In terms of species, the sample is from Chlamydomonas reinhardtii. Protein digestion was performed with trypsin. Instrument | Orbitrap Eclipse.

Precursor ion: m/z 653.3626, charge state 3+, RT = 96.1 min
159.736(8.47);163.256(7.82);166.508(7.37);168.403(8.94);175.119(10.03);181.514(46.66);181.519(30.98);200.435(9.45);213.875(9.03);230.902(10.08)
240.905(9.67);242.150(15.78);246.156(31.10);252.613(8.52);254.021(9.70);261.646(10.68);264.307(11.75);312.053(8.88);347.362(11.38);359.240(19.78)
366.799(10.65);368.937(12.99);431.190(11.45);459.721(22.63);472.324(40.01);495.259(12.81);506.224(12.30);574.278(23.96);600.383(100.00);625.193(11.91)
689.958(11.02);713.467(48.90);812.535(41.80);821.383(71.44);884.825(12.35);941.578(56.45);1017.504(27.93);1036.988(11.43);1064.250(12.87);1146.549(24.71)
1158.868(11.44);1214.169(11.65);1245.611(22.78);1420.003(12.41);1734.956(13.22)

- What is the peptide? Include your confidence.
  APFYLNDPVEVLQLLAR
Match probability: 0.99

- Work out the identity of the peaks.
  y1 at 175.119, int LQ at 242.150, y2 at 246.156, y3 at 359.240, y4 at 472.324, int YLND at 506.224, y5 at 600.383, y6 at 713.467, y7 at 812.535, b7 at 821.383, y8 at 941.578, b9 at 1017.504, b10 at 1146.549, b11 at 1245.611

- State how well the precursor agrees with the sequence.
  The theoretical m/z is 653.3630, which gives an error of -0.7 ppm.

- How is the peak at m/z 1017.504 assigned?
  m/z 1017.504 represents b9, namely the first 9 residues (APFYLNDPV), charge 1+.

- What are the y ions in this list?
  y1, y2, y3, y4, y5, y6, y7 and y8.

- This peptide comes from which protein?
  Uncharacterized protein (CHLRE_06g278221v5, A0A2K3DP79), residues 884 to 900.